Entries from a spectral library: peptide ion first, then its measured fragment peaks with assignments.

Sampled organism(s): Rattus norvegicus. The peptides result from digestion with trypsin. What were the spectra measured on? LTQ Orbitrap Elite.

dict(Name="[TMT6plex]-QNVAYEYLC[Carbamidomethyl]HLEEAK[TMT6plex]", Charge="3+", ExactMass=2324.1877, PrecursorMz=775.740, moz=[101.071, 102.055, 110.071, 120.081, 133.043, 136.076, 176.160, 223.156, 230.171, 251.151, 253.076, 265.119, 270.102, 276.135, 286.174, 293.114, 298.097, 321.692, 330.234, 358.230, 362.184, 376.277, 403.225, 411.182, 447.314, 467.746, 472.273, 478.275, 489.361, 543.346, 549.278, 558.290, 558.347, 571.341, 576.357, 636.430, 642.379, 656.394, 687.388, 705.400, 730.839, 754.364, 754.865, 764.486, 777.450, 795.360, 805.442, 818.484, 832.453, 875.425, 906.490, 917.394, 933.478, 934.485, 940.451, 955.543, 1069.552, 1097.549, 1115.576, 1210.634, 1228.656, 1279.654, 1342.671, 1370.664], int=[5, 19, 100, 30, 21, 82, 4, 9, 45, 13, 3, 4, 9, 4, 4, 12, 18, 6, 5, 13, 5, 53, 7, 9, 40, 8, 13, 13, 14, 7, 4, 6, 5, 24, 36, 9, 50, 5, 11, 77, 9, 4, 4, 4, 3, 5, 32, 56, 4, 5, 7, 7, 4, 67, 4, 19, 7, 39, 15, 21, 4, 6, 7, 15], annotation=["immonium Q", "immonium E", "immonium H", "", "immonium C(cam)", "immonium Y", "", "int. HL-28", "cleaved tag", "int. HL", "", "int. YE-28", "int. C[Carbamidomethyl]H-28", "", "", "int. YE", "int. C[Carbamidomethyl]H", "", "a1", "b1", "", "y1", "", "int. LC[Carbamidomethyl]H", "y2", "", "b2", "y6(2+)", "", "a3", "", "y7(2+)", "y3-18", "b3", "y3", "", "b4", "", "y4-18", "y4", "", "b10(2+)", "b10(2+) iso1", "", "a5", "", "b5", "y5", "", "b12(2+)", "a6", "", "", "b6", "", "y6", "a7", "b7", "y7", "b8", "y8", "", "a9", "b9"])
Certainty: 0.99

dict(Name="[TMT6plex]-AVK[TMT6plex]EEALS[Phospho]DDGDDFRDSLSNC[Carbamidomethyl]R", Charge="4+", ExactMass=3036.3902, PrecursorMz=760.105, moz=[102.055, 110.071, 120.081, 175.119, 176.160, 230.170, 248.181, 301.207, 376.276, 379.270, 443.792, 473.329, 482.781, 485.292, 494.318, 508.313, 543.832, 577.772, 600.375, 603.325, 634.887, 635.285, 660.321, 660.396, 692.398, 694.722, 695.056, 700.727, 709.876, 721.310, 727.383, 731.356, 731.607, 732.411, 733.385, 735.365, 735.610, 735.861, 736.112, 740.115, 740.365, 740.614, 749.426, 749.913, 778.824, 799.440, 808.443, 835.936, 851.369, 893.449, 904.422, 922.767, 927.770, 928.103, 934.439, 1059.516], int=[6, 15, 15, 20, 7, 50, 6, 9, 22, 5, 8, 7, 5, 38, 7, 10, 15, 96, 6, 28, 6, 19, 6, 15, 13, 10, 14, 13, 8, 25, 12, 12, 7, 7, 8, 7, 73, 100, 80, 19, 24, 21, 8, 17, 12, 12, 5, 11, 13, 27, 6, 8, 9, 20, 7, 7], annotation=["immonium E", "", "immonium F", "y1", "", "cleaved tag", "", "b1", "", "b3(2+)", "b4(2+)", "", "", "", "", "b5(2+)", "b6(2+)", "y9(2+)", "b7(2+)", "", "b8-98(2+)", "y10(2+)", "", "", "b9-98(2+)", "", "", "", "", "y12(2+)", "", "", "", "", "", "", "precursor-98(4+)", "precursor-98(4+) iso1", "precursor-98(4+) iso2", "", "", "", "", "b10-98(2+)", "y13(2+)", "", "", "b12-98(2+)", "y7", "b13-98(2+)", "", "", "", "", "", ""])
Certainty: 0.99